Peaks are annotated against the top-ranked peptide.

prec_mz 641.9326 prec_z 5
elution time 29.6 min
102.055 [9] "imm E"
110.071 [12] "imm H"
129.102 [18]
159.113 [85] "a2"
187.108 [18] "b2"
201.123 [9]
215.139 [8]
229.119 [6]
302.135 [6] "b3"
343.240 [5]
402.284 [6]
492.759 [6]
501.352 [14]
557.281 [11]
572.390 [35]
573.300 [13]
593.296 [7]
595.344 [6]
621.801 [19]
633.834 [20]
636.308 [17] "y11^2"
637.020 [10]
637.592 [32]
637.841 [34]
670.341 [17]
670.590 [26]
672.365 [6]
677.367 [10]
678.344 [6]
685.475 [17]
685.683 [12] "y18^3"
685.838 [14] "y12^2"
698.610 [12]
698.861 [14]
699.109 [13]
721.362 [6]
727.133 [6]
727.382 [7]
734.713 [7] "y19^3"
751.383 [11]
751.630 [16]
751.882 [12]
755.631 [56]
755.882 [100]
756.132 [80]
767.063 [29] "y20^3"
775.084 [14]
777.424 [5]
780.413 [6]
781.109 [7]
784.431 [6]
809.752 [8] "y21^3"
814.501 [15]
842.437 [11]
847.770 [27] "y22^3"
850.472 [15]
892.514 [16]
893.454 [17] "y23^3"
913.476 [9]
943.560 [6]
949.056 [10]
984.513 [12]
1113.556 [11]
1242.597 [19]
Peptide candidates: {"SVDILHNQPFMGRNLLVSGANERQEQPR": 0.90}
Modified residues: none | Calculated monoisotopic mass: 3204.6211 Da | Mass error: +1.7 ppm | Share of listed intensity explained: 24% | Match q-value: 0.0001 | Measured neutral mass: 3204.627 Da | Residues the ladder does not order: S1-V2, M11-L16, S18-R28

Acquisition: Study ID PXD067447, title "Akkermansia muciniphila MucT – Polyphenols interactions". The sample comes from Akkermansia muciniphila ATCC BAA-835. Conditions of this sample: strain: MucT (ATCC BAA-835); material: cells; medium: basal medium; treatment: vehicle control; time: 21 h. Protein cleavage by trypsin. The peptide ions were fragmented by HCD; the mass spectrometer was Orbitrap Exploris 480.